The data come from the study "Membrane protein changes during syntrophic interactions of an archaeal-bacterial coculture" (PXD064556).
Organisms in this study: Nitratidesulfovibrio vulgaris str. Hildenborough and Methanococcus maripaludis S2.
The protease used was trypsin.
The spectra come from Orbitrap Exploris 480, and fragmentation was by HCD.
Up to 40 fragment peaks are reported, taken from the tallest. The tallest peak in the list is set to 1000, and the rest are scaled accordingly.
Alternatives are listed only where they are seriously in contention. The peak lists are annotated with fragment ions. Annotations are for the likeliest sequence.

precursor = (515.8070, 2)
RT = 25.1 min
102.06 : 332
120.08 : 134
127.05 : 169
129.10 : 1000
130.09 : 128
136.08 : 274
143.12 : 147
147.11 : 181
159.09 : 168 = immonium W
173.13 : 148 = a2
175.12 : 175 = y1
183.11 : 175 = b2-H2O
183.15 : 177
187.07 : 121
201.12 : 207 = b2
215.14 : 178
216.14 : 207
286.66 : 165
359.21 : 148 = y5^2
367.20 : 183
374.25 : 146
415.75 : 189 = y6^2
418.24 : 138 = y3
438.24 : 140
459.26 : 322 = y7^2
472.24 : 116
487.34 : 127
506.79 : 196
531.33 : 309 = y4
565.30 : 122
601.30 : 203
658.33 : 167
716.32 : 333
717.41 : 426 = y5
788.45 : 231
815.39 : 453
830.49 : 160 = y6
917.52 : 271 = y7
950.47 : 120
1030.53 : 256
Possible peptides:
* ISLWIKDR [99%]
Chemical formula: C48H79N13O12 | Monoisotopic mass: 1029.5971 Da | Mass error: +2.3 ppm | Bonds covered: 6 of 7 | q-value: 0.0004 | Taxon: Methanococcus maripaludis | Stretches of unproven order: K6-D7
Likely co-fragmented peptide: GNFKGIEGEVSKVDYAGYK/4 at m/z 516.01, with y1 147.11, y3 367.20, y4 438.24, y5 601.30, y6 716.32, y7 815.39, y9 1030.53